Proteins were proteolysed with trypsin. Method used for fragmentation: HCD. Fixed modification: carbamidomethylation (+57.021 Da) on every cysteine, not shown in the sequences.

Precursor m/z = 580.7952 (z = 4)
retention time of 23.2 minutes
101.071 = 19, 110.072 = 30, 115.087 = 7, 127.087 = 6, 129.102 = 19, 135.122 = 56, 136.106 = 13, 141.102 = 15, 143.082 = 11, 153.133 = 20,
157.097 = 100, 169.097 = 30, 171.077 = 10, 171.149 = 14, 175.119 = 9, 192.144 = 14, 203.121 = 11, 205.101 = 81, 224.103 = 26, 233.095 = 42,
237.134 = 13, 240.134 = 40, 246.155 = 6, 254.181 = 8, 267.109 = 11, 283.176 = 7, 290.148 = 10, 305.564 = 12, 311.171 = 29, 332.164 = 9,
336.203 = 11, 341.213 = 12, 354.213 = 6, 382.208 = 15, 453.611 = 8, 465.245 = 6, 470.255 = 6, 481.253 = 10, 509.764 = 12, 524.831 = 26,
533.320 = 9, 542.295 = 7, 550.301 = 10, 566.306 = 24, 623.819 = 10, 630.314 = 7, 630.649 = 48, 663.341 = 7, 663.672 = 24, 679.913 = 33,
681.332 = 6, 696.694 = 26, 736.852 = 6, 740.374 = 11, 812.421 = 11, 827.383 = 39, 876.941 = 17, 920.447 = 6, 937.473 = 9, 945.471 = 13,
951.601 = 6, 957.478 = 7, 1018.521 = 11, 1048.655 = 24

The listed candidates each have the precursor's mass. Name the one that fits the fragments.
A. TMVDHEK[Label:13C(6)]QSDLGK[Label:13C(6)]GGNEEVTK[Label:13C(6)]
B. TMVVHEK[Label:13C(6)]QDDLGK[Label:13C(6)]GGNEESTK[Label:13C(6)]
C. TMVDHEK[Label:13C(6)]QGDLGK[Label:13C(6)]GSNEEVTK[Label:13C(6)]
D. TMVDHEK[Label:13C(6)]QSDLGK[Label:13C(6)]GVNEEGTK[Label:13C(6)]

Choice B, TMVVHEK[Label:13C(6)]QDDLGK[Label:13C(6)]GGNEESTK[Label:13C(6)]. In terms of matched b and y ions, the counts are 8 for A, 20 for B, 9 for C and 8 for D.

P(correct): 99%
Peak assignments:
101.071 → immonium Q
110.072 → immonium H
135.122 → y1-18
136.106 → y1-17
153.133 → y1
192.144 → internal-GK[Label:13C(6)]
205.101 → a2
233.095 → b2
237.134 → internal-VH
254.181 → y2
267.109 → internal-HE
332.164 → b3
336.203 → internal-VVH
341.213 → y3
465.245 → internal-VVHE
470.255 → y4
481.253 → y9^2+
509.764 → y10^2+
566.306 → y11^2+
623.819 → y12^2+
630.649 → y17^3+
663.672 → y18^3+
681.332 → y13^2+
696.694 → y19^3+
736.852 → y14-17^2+
740.374 → y20^3+
812.421 → y15^2+
827.383 → y8
876.941 → y16^2+
945.471 → y17^2+
1018.521 → y10